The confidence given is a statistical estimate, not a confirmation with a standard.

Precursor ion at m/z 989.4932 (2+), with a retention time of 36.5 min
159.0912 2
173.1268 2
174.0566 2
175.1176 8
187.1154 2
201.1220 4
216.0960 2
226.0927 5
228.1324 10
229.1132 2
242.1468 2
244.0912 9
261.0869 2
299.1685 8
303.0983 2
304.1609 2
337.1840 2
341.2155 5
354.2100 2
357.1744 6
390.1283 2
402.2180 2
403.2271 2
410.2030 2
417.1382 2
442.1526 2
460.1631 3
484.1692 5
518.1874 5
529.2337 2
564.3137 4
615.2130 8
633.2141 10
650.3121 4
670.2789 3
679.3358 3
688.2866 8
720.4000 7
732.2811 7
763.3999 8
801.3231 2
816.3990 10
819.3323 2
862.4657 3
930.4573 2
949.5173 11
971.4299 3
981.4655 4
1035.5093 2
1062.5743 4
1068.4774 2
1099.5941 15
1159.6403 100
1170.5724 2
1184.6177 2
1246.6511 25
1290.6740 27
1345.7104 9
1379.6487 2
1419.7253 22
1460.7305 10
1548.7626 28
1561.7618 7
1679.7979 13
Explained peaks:
mz,ion
175.1176,y1
650.3121,y5
763.3999,y6
862.4657,y7
949.5173,y8
1062.5743,y9
1159.6403,y10
1290.6740,y11
1419.7253,y12
1548.7626,y13
1679.7979,y14
228.1324,b3
299.1685,b4
688.2866,b7
819.3323,b8
670.2789,b7-H2O
801.3231,b8-H2O
173.1268,internal-LS-CO
201.1220,internal-LS
242.1468,internal-GLA
261.0869,internal-ME
390.1283,internal-MEE
Likeliest peptide: GGLAMEEMPLSVLFEQAR - 0.99
Modified residues: none | Theoretical neutral mass: 1976.9700 Da | Mass error: +0.9 ppm | Bond coverage: 12 of 17 | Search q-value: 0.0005 | Measured neutral mass: 1976.972 Da

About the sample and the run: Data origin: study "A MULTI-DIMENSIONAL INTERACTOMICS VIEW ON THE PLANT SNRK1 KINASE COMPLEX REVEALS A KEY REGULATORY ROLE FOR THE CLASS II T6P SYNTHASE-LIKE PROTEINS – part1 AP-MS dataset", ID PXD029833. Source species: Arabidopsis thaliana. The proteins had been digested by trypsin.